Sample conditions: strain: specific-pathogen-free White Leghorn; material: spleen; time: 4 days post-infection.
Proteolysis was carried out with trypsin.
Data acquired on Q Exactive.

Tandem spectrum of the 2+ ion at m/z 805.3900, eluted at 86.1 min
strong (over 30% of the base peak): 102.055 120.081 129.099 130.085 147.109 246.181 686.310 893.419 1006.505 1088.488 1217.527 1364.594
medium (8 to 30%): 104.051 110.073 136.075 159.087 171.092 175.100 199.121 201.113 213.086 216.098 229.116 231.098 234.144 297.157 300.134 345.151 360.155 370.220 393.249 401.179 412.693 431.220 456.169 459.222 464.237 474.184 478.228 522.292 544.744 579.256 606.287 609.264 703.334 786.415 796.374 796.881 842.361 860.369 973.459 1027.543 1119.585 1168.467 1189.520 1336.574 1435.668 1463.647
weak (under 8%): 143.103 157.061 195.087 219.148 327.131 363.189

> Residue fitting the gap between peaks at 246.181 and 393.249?
The peaks are 147.068 apart, matching phenylalanine (F) with residue mass 147.068.

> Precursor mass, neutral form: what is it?
1608.765 Da, obtained as 2 × (m/z − 1.00728).

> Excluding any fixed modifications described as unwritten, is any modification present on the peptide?
None.

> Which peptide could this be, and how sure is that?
{"REDLGDSSLDEFVK": "almost certain"}

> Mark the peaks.
mz,ion
246.181,y2
393.249,y3
522.292,y4
401.179,b3
686.310,b6
860.369,b8
973.459,b9
1088.488,b10
544.744,b10 2+
1217.527,b11
609.264,b11 2+
1364.594,b12
130.085,y1-NH3
1435.668,y13-H2O
842.361,b8-H2O
478.228,b9-H2O 2+
796.374,precursor-H2O 2+
796.881,precursor-NH3 2+
229.116,internal DL
102.055,immonium E
120.081,immonium F
Likely also present: SSSTELLNSLDTESK (2+), giving y2 234.144, y3 363.189, y4 464.237, y8 893.419, y9 1006.505, y10 1119.585